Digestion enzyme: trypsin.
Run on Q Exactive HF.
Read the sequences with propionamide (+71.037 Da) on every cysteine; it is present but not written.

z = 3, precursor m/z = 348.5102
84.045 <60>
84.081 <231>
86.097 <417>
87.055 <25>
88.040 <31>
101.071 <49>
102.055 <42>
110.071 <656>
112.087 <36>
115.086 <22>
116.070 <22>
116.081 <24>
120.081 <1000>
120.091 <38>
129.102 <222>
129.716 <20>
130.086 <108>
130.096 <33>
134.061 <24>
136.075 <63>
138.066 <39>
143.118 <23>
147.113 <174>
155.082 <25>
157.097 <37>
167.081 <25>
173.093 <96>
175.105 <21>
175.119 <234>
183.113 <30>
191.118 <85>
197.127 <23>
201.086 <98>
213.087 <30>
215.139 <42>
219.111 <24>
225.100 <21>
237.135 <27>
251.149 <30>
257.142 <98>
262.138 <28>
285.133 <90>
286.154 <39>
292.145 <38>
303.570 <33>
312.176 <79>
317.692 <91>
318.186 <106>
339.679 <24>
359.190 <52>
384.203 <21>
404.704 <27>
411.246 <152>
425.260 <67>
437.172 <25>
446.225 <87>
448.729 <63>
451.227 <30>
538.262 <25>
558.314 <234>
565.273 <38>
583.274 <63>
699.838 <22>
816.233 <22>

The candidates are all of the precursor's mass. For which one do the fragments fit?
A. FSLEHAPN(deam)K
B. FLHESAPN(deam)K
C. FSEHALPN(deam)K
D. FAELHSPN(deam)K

D = FAELHSPN(deam)K.

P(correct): 0.99
Labelled peaks: 84.05 = E-H2O immonium, 84.08 = K-NH3 immonium, 86.10 = L/I immonium, 102.06 = E immonium, 110.07 = H immonium, 120.08 = F immonium, 129.10 = y1-H2O, 130.09 = y1-NH3, 147.11 = y1, 173.09 = int. AE-CO, 191.12 = a2, 201.09 = int. AE, 213.09 = int. PN(deam), 219.11 = b2, 225.10 = int. HS, 251.15 = int. LH, 262.14 = y2, 292.15 = y5²⁺, 339.68 = y6-H2O²⁺, 359.19 = y3, 446.23 = y4, 448.73 = y8²⁺, 451.23 = int. AELH, 565.27 = y5-H2O, 583.27 = y5